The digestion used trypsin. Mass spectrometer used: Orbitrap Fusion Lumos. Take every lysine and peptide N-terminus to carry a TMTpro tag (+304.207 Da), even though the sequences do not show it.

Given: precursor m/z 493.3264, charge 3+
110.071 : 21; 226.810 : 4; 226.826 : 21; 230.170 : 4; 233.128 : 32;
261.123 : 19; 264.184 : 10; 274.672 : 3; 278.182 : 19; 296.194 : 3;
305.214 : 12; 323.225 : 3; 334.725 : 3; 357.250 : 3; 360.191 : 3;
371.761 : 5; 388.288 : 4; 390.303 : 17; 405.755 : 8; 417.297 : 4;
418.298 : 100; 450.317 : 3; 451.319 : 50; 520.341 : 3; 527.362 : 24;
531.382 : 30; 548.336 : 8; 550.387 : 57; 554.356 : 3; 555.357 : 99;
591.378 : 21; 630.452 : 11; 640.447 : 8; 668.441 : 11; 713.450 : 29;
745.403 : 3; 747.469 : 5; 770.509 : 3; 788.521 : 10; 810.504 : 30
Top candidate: ILVTGVAS(-h2o)K
Assignment confidence: strong
Modified residues: dehydration on S8
Mass error: +3.3 ppm
Explained intensity: 38%
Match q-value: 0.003
Neutral mass: 1476.957 Da
Fragment annotation: 451.319 (y1 +K); 520.341 (y2 +S(-h2o)); 591.378 (y3 +A); 296.194 (y3^2); 747.469 (y5 +GV); 418.298 (b1 +I); 531.382 (b2 +L); 630.452 (b3 +V); 788.521 (b5 +TG); 770.509 (b5-H2O); 390.303 (a1); 305.214 (intact tag)